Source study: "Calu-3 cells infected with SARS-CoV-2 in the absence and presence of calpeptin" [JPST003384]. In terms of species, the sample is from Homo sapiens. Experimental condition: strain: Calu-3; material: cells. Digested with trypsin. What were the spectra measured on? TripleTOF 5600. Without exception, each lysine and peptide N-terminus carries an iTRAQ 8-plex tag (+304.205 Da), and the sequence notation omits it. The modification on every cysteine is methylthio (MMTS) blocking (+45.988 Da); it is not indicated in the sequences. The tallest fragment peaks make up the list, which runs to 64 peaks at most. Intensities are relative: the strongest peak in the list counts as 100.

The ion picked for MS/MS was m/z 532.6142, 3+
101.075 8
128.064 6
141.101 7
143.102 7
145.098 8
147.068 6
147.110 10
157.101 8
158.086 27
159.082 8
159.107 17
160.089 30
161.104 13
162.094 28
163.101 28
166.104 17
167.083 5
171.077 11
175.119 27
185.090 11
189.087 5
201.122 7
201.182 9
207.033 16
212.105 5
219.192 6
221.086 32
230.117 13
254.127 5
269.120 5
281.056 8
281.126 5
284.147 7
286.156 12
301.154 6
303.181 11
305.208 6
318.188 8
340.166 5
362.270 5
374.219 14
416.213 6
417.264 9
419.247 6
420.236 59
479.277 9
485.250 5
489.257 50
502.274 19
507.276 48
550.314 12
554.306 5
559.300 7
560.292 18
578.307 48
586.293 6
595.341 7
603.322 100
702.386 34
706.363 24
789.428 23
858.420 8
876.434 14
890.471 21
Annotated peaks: 171.077 [int. TS-H2O]; 175.119 [y(1)+]; 189.087 [int. TS]; 201.122 [int. VT]; 286.156 [y(2)-NH3+]; 301.154 [int. AQT]; 303.181 [y(2)+]; 374.219 [y(3)+]; 416.213 [int. QTSV]; 420.236 [b(1)+]; 479.277 [a(2)+]; 485.250 [y(4)-NH3+]; 489.257 [b(2)-H2O+]; 502.274 [y(4)+]; 507.276 [b(2)+]; 550.314 [a(3)+]; 560.292 [b(3)-H2O+]; 578.307 [b(3)+]; 586.293 [y(5)-NH3+]; 603.322 [y(5)+]; 702.386 [y(6)+]; 706.363 [b(4)+]; 789.428 [y(7)+]; 876.434 [b(6)-H2O+]; 890.471 [y(8)+]
Proposed peptides:
#1 DSAQTSVTQAQR 99%
Modifications: only the fixed ones; Chemical formula: C57[13C]7H110N21[15N]O25; Error: -0.6 ppm; Share of listed intensity explained: 58%; Cleavages seen: 11 of 11; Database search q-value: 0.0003; Taxon: Homo sapiens; Precursor neutral mass: 1594.821 Da; Residues whose order the peaks leave open: none